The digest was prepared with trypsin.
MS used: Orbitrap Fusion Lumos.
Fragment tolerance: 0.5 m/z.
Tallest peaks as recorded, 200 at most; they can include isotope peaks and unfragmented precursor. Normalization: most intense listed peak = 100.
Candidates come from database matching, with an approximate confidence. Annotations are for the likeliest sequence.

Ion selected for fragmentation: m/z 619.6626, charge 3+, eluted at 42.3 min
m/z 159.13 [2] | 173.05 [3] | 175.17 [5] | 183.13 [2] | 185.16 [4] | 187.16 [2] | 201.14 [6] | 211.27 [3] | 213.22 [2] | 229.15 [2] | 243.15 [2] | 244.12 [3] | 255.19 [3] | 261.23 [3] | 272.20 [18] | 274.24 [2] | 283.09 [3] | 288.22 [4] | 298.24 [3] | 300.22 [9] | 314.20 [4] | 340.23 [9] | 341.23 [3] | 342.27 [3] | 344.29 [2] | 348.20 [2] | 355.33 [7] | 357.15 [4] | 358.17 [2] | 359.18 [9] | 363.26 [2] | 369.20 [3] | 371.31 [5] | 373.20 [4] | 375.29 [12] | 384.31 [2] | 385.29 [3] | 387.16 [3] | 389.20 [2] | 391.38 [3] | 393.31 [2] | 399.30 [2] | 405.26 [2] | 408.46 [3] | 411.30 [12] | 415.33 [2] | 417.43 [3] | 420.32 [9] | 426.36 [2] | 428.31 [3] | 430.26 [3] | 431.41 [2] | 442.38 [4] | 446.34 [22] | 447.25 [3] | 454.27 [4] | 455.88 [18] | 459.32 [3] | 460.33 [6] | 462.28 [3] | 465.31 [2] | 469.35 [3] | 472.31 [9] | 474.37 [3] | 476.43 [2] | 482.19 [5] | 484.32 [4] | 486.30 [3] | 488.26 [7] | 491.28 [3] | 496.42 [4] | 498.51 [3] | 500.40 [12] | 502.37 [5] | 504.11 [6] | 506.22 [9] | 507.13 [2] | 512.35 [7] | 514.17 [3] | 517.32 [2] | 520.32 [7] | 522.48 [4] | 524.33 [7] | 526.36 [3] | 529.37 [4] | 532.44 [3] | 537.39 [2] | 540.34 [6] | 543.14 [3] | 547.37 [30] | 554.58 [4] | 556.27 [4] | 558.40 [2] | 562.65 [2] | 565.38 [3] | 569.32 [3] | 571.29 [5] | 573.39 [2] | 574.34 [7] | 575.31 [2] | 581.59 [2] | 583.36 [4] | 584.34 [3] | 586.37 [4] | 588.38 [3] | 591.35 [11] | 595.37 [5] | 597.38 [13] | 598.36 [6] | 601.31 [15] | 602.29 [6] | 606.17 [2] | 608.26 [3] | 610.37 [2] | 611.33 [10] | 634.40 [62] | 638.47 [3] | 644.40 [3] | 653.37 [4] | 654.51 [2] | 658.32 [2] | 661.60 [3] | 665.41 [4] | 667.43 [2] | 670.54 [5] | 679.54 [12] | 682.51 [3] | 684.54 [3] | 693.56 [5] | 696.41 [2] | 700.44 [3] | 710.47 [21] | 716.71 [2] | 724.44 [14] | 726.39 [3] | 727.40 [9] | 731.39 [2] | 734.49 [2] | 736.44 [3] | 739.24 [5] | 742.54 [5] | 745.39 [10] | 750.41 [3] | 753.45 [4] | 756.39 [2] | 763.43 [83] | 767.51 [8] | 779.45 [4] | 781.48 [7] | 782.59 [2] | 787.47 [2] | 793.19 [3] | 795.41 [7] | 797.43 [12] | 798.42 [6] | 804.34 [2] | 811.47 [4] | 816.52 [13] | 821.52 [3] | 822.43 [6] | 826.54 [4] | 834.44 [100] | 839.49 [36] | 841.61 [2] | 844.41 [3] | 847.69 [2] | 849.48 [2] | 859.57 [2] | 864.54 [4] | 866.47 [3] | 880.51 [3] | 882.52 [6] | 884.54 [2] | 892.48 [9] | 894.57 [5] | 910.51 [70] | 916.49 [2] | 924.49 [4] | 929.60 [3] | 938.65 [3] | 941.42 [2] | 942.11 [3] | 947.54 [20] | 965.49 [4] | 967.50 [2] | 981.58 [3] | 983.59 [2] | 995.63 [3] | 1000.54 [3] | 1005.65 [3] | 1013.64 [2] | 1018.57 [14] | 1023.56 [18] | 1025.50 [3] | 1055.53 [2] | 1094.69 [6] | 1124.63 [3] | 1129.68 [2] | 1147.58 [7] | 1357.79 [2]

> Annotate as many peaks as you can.
175.17 y1, 272.20 a2, 288.22 y2, 300.22 b2, 371.31 b3, 375.29 y3, 420.32 b7++, 446.34 y4, 447.25 y4 iso1, 455.88 b8++, 472.31 a4, 500.40 b4, 547.37 y5, 597.38 b5, 598.36 b5 iso1, 634.40 y6, 679.54 y13++, 710.47 b6, 745.39 y7-H2O, 763.43 y7, 834.44 y8, 839.49 b7, 892.48 b8-H2O, 910.51 b8, 947.54 y9, 1018.57 y10, 1023.56 b9, 1094.69 b10, 1357.79 y13

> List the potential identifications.
WIAEPLEALAESTASIR
Estimated confidence: 99%

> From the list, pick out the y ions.
y1, y2, y3, y4, y5, y6, y7, y8, y9, y10 and y13.

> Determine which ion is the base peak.
Ion y8 is the peak at m/z 834.44: the last 8 residues (AESTASIR), charge 1+.

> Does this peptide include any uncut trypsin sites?
No missed cleavages.